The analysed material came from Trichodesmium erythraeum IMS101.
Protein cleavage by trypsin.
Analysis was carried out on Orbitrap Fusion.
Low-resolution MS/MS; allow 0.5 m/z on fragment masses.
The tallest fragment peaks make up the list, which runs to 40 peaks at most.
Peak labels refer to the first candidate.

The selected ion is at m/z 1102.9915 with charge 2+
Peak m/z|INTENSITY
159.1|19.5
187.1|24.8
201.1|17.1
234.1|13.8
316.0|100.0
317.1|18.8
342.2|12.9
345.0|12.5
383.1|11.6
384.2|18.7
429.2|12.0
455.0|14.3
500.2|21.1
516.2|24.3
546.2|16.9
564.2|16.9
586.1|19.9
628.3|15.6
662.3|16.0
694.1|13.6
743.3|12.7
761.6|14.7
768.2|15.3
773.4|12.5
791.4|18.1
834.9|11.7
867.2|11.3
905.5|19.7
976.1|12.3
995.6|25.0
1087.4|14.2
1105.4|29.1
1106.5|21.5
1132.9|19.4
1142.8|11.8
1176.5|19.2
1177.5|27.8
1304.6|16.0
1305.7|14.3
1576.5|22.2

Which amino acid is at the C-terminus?
Lysine, written K.

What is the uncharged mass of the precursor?
It is 2203.968 Da, since (m/z − 1.00728) × 2 gives that value.

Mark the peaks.
y2	234.1
y6	662.3
y8	905.5
y10	1105.4
y11	1176.5
y12	1304.6
b2	187.1
b3	316.0
b4	429.2
b5	500.2
y5-NH3	546.2
y10-H2O	1087.4
a2	159.1
y10 13C	1106.5
y12 13C	1305.7

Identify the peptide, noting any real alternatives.
DAEIAESNAQAEADQVEAESK
P(correct): 0.99
Not ruled out: none

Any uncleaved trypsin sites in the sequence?
No missed cleavages.

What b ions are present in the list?
b2, b3, b4 and b5.

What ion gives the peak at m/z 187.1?
m/z 187.1 = b2; the first 2 residues (DA), charge 1+.